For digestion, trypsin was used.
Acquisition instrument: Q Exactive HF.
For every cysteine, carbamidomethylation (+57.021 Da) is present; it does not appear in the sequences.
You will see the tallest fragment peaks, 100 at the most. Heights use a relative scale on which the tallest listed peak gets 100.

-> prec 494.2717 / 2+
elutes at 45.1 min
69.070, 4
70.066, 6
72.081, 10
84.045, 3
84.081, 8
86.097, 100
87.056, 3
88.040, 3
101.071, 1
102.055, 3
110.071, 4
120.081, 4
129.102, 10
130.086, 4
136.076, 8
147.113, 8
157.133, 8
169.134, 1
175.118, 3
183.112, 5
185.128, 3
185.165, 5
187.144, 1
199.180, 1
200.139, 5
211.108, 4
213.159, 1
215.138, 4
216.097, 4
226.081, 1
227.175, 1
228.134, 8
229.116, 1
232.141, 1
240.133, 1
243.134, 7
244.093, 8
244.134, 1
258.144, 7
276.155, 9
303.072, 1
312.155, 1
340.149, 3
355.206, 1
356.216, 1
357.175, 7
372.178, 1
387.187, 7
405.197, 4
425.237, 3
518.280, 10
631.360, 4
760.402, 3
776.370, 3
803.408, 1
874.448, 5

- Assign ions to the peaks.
  imm E-18 = 84.045, imm K-17 = 84.081, imm L/I = 86.097, imm N = 87.056, imm E = 102.055, y1-18 = 129.102, y1-17 = 130.086, y1 = 147.113, internal-IL-28 = 199.180, a2 = 200.139, b2-17 = 211.108, internal-EI-28 = 215.138, internal-NE-28 = 216.097, internal-NE-18 = 226.081, internal-IL = 227.175, b2 = 228.134, internal-EI = 243.134, internal-NE = 244.093, y2-18 = 258.144, y2 = 276.155, b3-17 = 340.149, internal-EIL = 356.216, b3 = 357.175, internal-LEE = 372.178, y3-18 = 387.187, y3 = 405.197, y4 = 518.280, y5 = 631.360, y6 = 760.402, y7 = 874.448

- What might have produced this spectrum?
  INEILEEK
ID confidence: probable

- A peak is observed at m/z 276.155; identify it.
  At m/z 276.155 the ion is y2, which denotes the last 2 residues (EK), charge 1+.

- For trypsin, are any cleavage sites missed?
  No missed sites.

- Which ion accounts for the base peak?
  The peak at m/z 86.097 is assigned to imm L/I, which represents the immonium ion of leucine or isoleucine.